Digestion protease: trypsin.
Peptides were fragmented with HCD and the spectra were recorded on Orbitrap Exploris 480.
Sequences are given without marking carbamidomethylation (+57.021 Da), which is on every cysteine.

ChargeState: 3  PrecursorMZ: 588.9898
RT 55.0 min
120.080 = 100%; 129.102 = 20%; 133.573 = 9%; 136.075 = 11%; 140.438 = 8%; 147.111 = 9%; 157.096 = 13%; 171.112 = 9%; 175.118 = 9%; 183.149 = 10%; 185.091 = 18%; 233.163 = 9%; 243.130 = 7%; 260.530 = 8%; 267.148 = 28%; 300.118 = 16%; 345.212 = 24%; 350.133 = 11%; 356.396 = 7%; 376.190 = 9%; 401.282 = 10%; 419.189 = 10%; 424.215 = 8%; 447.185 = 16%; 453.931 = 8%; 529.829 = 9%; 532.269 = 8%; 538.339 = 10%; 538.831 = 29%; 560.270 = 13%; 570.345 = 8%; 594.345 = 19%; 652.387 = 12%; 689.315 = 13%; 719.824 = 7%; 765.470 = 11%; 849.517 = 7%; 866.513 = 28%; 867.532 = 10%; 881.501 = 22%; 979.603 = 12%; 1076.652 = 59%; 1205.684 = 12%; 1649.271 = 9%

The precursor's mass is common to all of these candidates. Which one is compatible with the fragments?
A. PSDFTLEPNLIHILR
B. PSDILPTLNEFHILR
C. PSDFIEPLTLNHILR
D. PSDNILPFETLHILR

The answer is PSDFIEPLTLNHILR, option C. The b and y ions that match come to 6 for A, 5 for B, 15 for C and 5 for D.

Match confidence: 0.90
Peak identities:
120.080 → imm(F)
157.096 → a2
175.118 → y1
185.091 → b2
300.118 → b3
350.133 → int(SDF)
401.282 → y3
419.189 → a4
447.185 → b4
529.829 → y9-H2O^2+
538.339 → y4
538.831 → y9^2+
560.270 → b5
594.345 → y10-H2O^2+
652.387 → y5
689.315 → b6
765.470 → y6
866.513 → y7
979.603 → y8
1076.652 → y9
1205.684 → y10